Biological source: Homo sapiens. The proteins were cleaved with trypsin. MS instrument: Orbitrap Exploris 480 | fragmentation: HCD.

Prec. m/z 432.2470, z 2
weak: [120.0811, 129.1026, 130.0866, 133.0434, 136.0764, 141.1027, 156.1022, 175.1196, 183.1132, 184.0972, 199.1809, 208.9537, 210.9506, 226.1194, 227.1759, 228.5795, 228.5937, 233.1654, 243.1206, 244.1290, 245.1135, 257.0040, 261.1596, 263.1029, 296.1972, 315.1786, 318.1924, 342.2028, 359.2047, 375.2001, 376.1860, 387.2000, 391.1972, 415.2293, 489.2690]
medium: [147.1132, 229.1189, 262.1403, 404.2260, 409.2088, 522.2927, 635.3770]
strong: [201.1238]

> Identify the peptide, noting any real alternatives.
DLIIFDK
Certainty: 0.99
Other candidates: n/a

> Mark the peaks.
147.1132 → y1
262.1403 → y2
409.2088 → y3
522.2927 → y4
635.3770 → y5
318.1924 → y5^2
229.1189 → b2
342.2028 → b3
129.1026 → y1-H2O
130.0866 → y1-NH3
244.1290 → y2-H2O
245.1135 → y2-NH3
391.1972 → y3-H2O
201.1238 → a2
199.1809 → internal-LI-CO
227.1759 → internal-LI
233.1654 → internal-IF-CO
261.1596 → internal-IF
263.1029 → internal-FD
376.1860 → internal-IFD
489.2690 → internal-IIFD
120.0811 → immonium F